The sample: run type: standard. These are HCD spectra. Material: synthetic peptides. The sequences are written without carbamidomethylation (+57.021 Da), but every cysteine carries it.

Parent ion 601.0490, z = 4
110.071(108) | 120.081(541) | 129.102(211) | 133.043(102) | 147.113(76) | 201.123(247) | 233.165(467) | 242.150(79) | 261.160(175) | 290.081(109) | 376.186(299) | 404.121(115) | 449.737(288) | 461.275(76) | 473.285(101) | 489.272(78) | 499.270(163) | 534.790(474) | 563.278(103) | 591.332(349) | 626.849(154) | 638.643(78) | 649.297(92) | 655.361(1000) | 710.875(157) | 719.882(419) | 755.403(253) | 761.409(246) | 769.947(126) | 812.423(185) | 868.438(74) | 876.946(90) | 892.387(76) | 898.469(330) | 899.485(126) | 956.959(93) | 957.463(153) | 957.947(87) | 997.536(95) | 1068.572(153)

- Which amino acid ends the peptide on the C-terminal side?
  R, that is, arginine.

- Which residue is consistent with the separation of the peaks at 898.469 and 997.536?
  Gap 99.067: valine (V), residue mass 99.068.

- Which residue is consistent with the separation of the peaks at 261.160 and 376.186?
  Observed 115.026, residue mass 115.027, matched to aspartate (D).

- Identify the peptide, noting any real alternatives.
  1. FLDICENAEGAIAVHCKAGLGR: very strong, 99%

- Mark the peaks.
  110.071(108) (imm(H)) | 120.081(541) (imm(F)) | 129.102(211) (?) | 133.043(102) (imm(C(cam))) | 147.113(76) (?) | 201.123(247) (?) | 233.165(467) (a(2)) | 242.150(79) (int. GAI) | 261.160(175) (b(2)) | 290.081(109) (int. CE) | 376.186(299) (b(3)) | 404.121(115) (int. CEN) | 449.737(288) (y(8)++) | 461.275(76) (a(4)) | 473.285(101) (y(5)) | 489.272(78) (b(4)) | 499.270(163) (y(9)++) | 534.790(474) (y(10)++) | 563.278(103) (?) | 591.332(349) (y(11)++) | 626.849(154) (y(12)++) | 638.643(78) (?) | 649.297(92) (b(5)) | 655.361(1000) (y(13)++) | 710.875(157) (y(14)-H2O++) | 719.882(419) (y(14)++) | 755.403(253) (y(15)++) | 761.409(246) (y(7)) | 769.947(126) (?) | 812.423(185) (y(16)++) | 868.438(74) (y(17)-NH3++) | 876.946(90) (y(17)++) | 892.387(76) (b(7)) | 898.469(330) (y(8)) | 899.485(126) (?) | 956.959(93) (y(18)++) | 957.463(153) (y(18)++ isotope) | 957.947(87) (?) | 997.536(95) (y(9)) | 1068.572(153) (y(10))

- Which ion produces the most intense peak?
  The ion y(13)++ gives the peak at m/z 655.361; it corresponds to the last 13 residues (GAIAVHCKAGLGR), charge 2+.

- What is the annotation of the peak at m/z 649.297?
  Ion b(5) is the peak at m/z 649.297: the first 5 residues (FLDIC), charge 1+.